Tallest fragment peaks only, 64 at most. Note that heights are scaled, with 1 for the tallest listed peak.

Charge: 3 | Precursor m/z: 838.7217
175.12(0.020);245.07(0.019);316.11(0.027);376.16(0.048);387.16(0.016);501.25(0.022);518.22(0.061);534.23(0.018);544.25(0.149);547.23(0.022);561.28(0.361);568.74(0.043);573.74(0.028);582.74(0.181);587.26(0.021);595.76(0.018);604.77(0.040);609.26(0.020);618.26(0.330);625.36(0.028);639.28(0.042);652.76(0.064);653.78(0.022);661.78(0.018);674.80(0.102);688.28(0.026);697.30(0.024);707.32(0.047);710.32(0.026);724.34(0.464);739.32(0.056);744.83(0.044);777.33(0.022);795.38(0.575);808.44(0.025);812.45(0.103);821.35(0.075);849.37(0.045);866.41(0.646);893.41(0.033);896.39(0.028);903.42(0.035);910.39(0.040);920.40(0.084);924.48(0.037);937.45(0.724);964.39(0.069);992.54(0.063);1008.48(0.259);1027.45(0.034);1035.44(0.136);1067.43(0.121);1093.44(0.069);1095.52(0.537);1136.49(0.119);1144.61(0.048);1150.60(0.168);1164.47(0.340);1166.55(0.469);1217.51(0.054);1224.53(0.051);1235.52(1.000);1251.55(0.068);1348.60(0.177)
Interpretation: APHSPDSEVDEAIASAAAAYPAW[+31.9898]R
Confidence in the match: good
Calculated monoisotopic mass: 2513.1459 Da
Precursor mass error: -1.0 ppm
Share of listed intensity explained: 82%
Bond coverage: 13 of 23
Protein match: methylmalonate-semialdehyde dehydrogenase (CoA acylating) (PPAR00522_LOCUS416, A0A7S0UIT6)
Neutral mass: 2513.143 Da
What each peak is:
175.12(0.020) = y(1)+;245.07(0.019) = DE internal;316.11(0.027) = DEA internal;376.16(0.048) = y(2)-NH3+;387.16(0.016) = PAW[+31.9898] internal;501.25(0.022) = none;518.22(0.061) = b(10)++;534.23(0.018) = PHSPD internal;544.25(0.149) = y(4)-NH3+;547.23(0.022) = none;561.28(0.361) = y(4)+;568.74(0.043) = none;573.74(0.028) = b(11)-H2O++;582.74(0.181) = b(11)++;587.26(0.021) = b(6)-H2O+;595.76(0.018) = none;604.77(0.040) = none;609.26(0.020) = b(12)-H2O++;618.26(0.330) = b(12)++;625.36(0.028) = none;639.28(0.042) = none;652.76(0.064) = none;653.78(0.022) = none;661.78(0.018) = none;674.80(0.102) = b(13)++;688.28(0.026) = none;697.30(0.024) = none;707.32(0.047) = y(5)-NH3+;710.32(0.026) = b(14)++;724.34(0.464) = y(5)+;739.32(0.056) = none;744.83(0.044) = b(15)-H2O++;777.33(0.022) = none;795.38(0.575) = y(6)+;808.44(0.025) = none;812.45(0.103) = none;821.35(0.075) = none;849.37(0.045) = none;866.41(0.646) = y(7)+;893.41(0.033) = none;896.39(0.028) = none;903.42(0.035) = y(17)-NH3++;910.39(0.040) = none;920.40(0.084) = b(9)+;924.48(0.037) = none;937.45(0.724) = y(8)+;964.39(0.069) = none;992.54(0.063) = none;1008.48(0.259) = y(9)+;1027.45(0.034) = none;1035.44(0.136) = b(10)+;1067.43(0.121) = none;1093.44(0.069) = none;1095.52(0.537) = y(10)+;1136.49(0.119) = a(11)+;1144.61(0.048) = none;1150.60(0.168) = none;1164.47(0.340) = b(11)+;1166.55(0.469) = y(11)+;1217.51(0.054) = b(12)-H2O+;1224.53(0.051) = none;1235.52(1.000) = b(12)+;1251.55(0.068) = none;1348.60(0.177) = b(13)+

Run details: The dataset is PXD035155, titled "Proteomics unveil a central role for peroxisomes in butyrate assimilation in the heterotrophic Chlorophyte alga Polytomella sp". organism=Polytomella sp. SAG 198.80. Sample details: strain: SAG 198.80; material: cells; medium: HBP medium with butyrate (1 gC/L); time: exponential growth phase. Enzyme used for proteolysis: trypsin. The spectra were recorded on Q Exactive HF.